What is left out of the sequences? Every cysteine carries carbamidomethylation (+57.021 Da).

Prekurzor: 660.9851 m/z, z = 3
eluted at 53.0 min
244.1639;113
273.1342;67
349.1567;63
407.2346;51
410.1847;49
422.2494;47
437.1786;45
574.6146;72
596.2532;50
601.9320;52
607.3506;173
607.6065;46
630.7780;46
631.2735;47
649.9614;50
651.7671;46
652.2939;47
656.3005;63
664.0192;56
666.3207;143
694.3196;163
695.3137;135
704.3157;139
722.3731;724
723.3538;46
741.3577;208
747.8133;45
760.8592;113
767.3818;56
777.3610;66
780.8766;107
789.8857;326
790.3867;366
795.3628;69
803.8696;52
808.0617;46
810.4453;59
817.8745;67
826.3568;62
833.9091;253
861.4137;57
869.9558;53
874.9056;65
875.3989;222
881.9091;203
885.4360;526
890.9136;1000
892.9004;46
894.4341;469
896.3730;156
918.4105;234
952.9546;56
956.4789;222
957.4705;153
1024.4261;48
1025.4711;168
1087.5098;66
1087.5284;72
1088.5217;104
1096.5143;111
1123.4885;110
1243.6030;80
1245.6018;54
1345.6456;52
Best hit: SIDSPHTGVMAYDLSYPK
P(correct): 99%
Molecular formula: C88H133N21O29S
Calculated mass: 1979.9299 Da
Error: +1.8 ppm
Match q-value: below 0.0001
Protein match: Carboxypeptidase Q (EDS130_LOCUS1901, A0A813NVR9)
Residues: 201-218
Observed mass: 1979.933 Da
Marked peaks:
m/z 244.16: y2
m/z 407.23: y3
m/z 437.18: internal-DSPH
m/z 607.35: y5
m/z 722.37: y6
m/z 741.36: y13++
m/z 777.36: b8-H2O
m/z 780.88: y14-H2O++
m/z 789.89: y14++
m/z 790.39: y14++ 13C
m/z 795.36: b8
m/z 881.91: y16-H2O++
m/z 885.44: y7
m/z 890.91: y16++
m/z 894.43: b9
m/z 956.48: y8
m/z 1025.47: b10
m/z 1087.51: y9
m/z 1096.51: b11
m/z 1243.60: y11

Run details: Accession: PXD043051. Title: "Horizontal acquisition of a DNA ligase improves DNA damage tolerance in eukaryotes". The sample was sourced from Adineta vaga. Sample conditions: material: whole animal soluble protein extract. The peptides result from digestion with trypsin. Spectrometer: timsTOF Pro.